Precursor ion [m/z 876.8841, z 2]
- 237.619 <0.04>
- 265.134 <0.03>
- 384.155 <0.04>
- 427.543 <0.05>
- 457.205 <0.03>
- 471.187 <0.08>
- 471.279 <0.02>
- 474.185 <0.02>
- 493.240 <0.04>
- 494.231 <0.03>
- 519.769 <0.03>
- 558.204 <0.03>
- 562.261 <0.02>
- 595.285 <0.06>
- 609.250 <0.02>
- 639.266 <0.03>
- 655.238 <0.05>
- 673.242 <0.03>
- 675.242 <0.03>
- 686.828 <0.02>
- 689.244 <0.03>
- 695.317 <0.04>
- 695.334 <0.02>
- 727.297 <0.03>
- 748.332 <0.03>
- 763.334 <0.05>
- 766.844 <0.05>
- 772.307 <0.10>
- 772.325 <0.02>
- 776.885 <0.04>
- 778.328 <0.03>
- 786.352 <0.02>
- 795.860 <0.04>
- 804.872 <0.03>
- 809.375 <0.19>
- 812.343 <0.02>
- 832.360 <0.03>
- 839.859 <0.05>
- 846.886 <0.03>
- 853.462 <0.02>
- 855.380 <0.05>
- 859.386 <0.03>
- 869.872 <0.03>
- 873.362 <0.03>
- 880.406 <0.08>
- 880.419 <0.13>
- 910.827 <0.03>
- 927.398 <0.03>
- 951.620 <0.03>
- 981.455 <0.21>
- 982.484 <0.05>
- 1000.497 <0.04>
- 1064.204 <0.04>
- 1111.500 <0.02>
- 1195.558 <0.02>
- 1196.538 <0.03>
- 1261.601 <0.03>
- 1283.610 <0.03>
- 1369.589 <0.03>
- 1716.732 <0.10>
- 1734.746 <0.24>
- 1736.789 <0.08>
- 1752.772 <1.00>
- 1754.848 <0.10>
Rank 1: YGYSSDVTANTTSGSSR (secure, 99%)
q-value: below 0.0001 | Taxon: Chryseobacterium nematophagum | Stretches of unproven order: Y1-G2, S13-R17
Fragment assignments: 493.240 = y5 | 695.334 = y7 | 809.375 = y8 | 880.406 = y9 | 981.455 = y10 | 1195.558 = y12 | 766.844 = y15^2 | 384.155 = b3 | 471.187 = b4 | 673.242 = b6 | 772.307 = b7 | 873.362 = b8 | 786.352 = y16-18^2 | 655.238 = b6-18 | 1752.772 = precursor

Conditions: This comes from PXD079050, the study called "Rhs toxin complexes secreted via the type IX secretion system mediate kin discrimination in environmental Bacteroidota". Taxonomy: Chryseobacterium nematophagum. Recorded for this sample: material: culture supernatant (secreted proteins); genotype: wild type; time: overnight culture; extract: TCA precipitation. Protease for the digest: trypsin. What were the spectra measured on? timsTOF HT.